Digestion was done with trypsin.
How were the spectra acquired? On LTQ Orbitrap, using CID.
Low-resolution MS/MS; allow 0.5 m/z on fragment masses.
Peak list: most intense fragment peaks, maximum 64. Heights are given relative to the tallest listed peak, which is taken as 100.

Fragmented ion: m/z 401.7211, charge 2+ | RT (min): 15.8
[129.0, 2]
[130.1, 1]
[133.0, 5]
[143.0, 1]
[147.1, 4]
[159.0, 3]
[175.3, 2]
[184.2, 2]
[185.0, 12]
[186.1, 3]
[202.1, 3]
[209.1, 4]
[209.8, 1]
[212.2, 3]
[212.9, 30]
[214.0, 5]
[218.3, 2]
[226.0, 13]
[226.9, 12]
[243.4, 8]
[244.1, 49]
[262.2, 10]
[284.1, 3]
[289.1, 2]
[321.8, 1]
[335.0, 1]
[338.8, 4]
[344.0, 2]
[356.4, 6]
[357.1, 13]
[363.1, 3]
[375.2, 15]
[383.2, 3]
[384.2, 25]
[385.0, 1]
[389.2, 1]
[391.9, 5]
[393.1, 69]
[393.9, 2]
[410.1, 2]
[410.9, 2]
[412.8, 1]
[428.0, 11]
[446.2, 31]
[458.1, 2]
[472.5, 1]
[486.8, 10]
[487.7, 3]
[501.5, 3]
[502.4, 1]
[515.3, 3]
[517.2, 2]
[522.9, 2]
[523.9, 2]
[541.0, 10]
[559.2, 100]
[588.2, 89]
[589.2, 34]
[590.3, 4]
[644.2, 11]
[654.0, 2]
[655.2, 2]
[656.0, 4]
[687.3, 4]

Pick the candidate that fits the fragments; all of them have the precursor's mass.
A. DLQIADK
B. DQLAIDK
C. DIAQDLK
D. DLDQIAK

Chosen: B (DQLAIDK).

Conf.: 99%
Labelled peaks: y1 at 147.1, y2 at 262.2, y3 at 375.2, y4 at 446.2, y5 at 559.2, y6 at 687.3, b2 at 244.1, b3 at 357.1, b4 at 428.0, b2-18 at 226.0, p-18(2+) at 393.1